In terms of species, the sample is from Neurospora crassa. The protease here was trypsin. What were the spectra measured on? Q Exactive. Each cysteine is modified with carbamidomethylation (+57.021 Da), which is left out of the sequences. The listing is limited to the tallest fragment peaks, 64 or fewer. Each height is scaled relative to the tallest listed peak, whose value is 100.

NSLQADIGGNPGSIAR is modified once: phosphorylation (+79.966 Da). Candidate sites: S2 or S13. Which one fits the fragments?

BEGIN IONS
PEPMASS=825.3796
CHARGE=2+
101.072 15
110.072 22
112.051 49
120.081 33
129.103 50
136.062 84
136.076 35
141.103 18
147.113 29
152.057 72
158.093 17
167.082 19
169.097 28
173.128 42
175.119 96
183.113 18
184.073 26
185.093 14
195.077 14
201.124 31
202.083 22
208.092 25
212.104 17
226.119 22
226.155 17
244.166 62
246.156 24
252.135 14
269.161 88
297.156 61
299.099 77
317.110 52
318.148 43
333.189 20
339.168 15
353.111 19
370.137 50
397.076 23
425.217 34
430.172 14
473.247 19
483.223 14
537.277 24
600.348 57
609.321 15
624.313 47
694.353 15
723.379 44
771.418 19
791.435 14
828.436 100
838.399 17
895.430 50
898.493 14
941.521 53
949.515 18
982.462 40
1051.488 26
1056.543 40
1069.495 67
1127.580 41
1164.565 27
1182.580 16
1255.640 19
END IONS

The ions y6 at 600.348, y9 at 828.436 and y10 at 941.521 fit S2 and not S13. NS(+79.97)LQADIGGNPGSIAR, modified at S2.

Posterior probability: 90%
Ions assigned: 101.072 = imm Q, 158.093 = y1-NH3, 175.119 = y1, 184.073 = b2-H3PO4, 246.156 = y2, 297.156 = b3-H3PO4, 425.217 = b4-H3PO4, 600.348 = y6, 771.418 = y8, 828.436 = y9, 838.399 = b9-H3PO4, 941.521 = y10, 1056.543 = y11, 1127.580 = y12, 1255.640 = y13